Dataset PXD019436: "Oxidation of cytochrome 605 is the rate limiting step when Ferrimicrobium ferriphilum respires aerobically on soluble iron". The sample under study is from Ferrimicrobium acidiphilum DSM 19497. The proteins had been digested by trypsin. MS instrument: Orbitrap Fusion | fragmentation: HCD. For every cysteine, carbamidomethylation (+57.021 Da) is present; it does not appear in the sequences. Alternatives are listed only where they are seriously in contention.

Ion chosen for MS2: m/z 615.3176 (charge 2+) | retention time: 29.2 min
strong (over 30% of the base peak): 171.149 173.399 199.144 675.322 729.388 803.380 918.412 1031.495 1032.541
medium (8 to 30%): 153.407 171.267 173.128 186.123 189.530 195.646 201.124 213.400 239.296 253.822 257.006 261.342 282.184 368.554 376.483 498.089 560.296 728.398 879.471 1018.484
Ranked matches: unassigned